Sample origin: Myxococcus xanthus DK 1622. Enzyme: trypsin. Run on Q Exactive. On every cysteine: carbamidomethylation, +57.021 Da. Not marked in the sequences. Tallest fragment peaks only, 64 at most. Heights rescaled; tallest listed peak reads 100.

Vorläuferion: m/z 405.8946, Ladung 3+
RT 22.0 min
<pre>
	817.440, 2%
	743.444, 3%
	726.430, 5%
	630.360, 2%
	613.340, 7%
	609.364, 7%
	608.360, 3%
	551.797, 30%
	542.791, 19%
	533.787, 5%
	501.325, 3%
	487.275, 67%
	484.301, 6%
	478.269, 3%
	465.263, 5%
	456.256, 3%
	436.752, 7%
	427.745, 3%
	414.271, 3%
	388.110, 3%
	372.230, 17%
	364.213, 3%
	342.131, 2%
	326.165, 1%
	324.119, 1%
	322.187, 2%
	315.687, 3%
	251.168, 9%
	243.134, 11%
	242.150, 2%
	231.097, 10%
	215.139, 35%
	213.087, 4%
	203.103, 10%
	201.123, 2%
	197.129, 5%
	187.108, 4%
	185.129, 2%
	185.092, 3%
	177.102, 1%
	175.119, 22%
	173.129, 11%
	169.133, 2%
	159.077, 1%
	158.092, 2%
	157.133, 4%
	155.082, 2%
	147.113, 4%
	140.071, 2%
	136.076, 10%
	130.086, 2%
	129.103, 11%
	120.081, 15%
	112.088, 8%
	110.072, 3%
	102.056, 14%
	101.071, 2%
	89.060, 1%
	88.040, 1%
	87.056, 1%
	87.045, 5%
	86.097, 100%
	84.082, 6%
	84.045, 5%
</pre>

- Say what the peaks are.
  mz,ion
175.119,y1 +R
501.325,y4 +GLR
251.168,y4²⁺
315.687,y5²⁺ +E
372.230,y6²⁺ +L
436.752,y7²⁺ +E
487.275,y8²⁺ +T
551.797,y9²⁺ +E
243.134,b2 +LE
158.092,y1-NH3
484.301,y4-NH3
613.340,y5-NH3
726.430,y6-NH3
427.745,y7-H2O²⁺
478.269,y8-H2O²⁺
542.791,y9-H2O²⁺
215.139,a2
203.103,internal ET-CO
213.087,internal ET-H2O
231.097,internal ET
456.256,internal EGLR
84.045,immonium E-H2O
86.097,immonium L/I
102.056,immonium E
112.088,immonium R-NH3

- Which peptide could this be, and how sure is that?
  1. LETELEGLRR	near certain

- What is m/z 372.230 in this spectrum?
  At m/z 372.230 the ion is y6²⁺, which denotes the last 6 residues (LEGLRR), charge 2+.